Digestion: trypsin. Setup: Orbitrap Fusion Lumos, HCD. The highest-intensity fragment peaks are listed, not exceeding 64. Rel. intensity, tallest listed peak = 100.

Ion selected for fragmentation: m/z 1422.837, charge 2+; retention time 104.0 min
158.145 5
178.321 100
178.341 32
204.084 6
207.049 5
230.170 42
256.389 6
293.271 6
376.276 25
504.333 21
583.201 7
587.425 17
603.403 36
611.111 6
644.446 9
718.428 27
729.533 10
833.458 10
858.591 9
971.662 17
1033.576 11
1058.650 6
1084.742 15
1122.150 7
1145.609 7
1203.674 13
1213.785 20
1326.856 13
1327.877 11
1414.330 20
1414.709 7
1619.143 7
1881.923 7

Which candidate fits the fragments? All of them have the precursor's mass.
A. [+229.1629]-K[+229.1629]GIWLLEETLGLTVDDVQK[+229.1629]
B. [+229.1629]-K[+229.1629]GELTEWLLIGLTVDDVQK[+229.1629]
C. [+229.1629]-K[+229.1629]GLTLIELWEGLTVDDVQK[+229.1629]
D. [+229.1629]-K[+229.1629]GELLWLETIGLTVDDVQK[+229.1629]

Option C: [+229.1629]-K[+229.1629]GLTLIELWEGLTVDDVQK[+229.1629]. Count the b and y ions that match: 9 for A, 9 for B, 14 for C and 9 for D.

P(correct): 0.99
Fragment ions:
ion	m/z
y1	376.276
y2	504.333
y3	603.403
y4	718.428
y5	833.458
y7	1033.576
y9	1203.674
b1	587.425
b2	644.446
b4	858.591
b5	971.662
b6	1084.742
b7	1213.785
b8	1326.856
a3	729.533
prec-NH3^2	1414.330
tag ion	230.170